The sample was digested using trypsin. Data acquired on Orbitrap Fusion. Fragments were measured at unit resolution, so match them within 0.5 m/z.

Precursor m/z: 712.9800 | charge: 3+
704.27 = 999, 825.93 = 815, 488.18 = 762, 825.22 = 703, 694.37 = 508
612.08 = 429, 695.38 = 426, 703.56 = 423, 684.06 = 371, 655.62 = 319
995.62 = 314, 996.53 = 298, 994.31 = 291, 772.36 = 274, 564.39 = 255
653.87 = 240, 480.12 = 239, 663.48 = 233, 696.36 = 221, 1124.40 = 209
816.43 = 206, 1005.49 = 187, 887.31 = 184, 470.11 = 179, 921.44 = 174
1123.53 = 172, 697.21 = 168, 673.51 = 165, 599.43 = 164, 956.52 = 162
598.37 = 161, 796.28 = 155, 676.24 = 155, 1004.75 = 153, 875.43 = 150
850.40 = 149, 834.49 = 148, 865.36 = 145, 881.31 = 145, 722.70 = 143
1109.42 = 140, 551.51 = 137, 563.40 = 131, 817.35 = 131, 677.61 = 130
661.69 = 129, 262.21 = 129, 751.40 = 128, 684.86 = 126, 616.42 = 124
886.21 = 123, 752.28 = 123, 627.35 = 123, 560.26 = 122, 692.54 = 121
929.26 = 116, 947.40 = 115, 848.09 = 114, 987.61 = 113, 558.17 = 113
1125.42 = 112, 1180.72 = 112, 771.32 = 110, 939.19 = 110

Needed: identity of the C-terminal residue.
Residue: lysine (K).

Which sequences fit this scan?
KPEDWDDKEYIDDPEDK (99%)

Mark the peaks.
262.21 y2+
488.18 y4+
994.31 y8+
1123.53 y9+
684.06 y11++
834.49 y13++
956.52 y15++
1004.75 y16++
470.11 b4+
771.32 b6+
886.21 b7+
653.87 b10++
825.22 b13++
995.62 b16++
563.40 b9-H2O++
816.43 b13-H2O++

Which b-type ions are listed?
b4, b6, b7, b10, b13 and b16.

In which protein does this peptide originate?
Calreticulin (KP509_14G039100, A0A8T2TCB2), residues 221 to 237.

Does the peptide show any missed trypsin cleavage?
The enzyme failed to cut after K8, giving a count of 1.

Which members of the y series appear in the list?
y2, y4, y8, y9, y11, y13, y15 and y16.